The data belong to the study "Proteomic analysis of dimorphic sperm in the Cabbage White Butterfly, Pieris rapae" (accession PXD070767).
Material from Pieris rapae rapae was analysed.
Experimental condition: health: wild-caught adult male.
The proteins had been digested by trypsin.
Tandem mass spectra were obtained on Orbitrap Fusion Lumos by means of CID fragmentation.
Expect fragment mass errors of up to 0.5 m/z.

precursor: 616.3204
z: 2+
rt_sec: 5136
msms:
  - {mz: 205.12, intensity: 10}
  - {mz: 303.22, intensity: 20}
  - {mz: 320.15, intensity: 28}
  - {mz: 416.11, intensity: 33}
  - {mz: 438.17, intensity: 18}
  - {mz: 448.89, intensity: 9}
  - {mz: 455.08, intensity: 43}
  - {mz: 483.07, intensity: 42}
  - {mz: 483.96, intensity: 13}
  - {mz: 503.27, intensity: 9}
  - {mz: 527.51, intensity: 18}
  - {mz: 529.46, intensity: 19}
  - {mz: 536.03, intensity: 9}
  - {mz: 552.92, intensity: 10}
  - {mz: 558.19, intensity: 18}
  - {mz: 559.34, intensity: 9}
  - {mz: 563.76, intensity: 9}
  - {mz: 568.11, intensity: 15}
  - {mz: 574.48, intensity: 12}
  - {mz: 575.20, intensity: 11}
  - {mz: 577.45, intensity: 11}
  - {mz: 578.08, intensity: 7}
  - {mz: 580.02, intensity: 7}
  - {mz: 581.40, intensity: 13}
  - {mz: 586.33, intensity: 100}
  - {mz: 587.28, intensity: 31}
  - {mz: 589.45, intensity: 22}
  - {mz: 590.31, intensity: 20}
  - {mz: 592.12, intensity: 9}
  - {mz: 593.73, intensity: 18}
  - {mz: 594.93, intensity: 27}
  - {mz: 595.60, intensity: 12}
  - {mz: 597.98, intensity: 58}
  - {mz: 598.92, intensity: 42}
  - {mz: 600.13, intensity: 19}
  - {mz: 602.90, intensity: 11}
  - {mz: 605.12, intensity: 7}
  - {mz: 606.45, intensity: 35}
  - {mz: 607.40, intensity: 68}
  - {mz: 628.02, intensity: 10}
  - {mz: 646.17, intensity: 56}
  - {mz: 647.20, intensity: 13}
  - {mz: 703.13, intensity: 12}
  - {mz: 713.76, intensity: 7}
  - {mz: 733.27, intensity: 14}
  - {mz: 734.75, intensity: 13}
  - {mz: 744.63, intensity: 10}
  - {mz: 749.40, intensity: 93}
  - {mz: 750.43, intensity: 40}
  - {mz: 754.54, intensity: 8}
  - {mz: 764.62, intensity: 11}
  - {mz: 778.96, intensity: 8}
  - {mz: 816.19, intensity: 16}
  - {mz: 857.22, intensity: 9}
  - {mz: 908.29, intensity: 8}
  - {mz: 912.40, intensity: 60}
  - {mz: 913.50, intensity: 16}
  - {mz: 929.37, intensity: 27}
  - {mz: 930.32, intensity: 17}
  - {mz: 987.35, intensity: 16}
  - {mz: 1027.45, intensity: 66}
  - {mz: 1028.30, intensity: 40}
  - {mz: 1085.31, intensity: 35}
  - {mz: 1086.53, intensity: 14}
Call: GFDYYGILGVK (very high)
PTMs: none
Formula: C60H86N12O16
Monoisotopic mass: 1230.6285 Da
Mass error: -1.8 ppm
Bond coverage: 8 of 10
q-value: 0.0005
Order not shown by the fragments: G1-F2, G9-V10
Marked peaks: b2 = 205.12, y3 = 303.22, b3 = 320.15, y4 = 416.11, a4 = 455.08, b4 = 483.07, b4 iso1 = 483.96, y5 = 529.46, y6 = 586.33, y6 iso1 = 587.28, parent-H2O++ = 607.40, b5-H2O = 628.02, b5 = 646.17, b5 iso1 = 647.20, b6 = 703.13, y7 = 749.40, y7 iso1 = 750.43, b7 = 816.19, y8 = 912.40, y8 iso1 = 913.50, b8 = 929.37, b8 iso1 = 930.32, y9 = 1027.45, y9 iso1 = 1028.30, b10 = 1085.31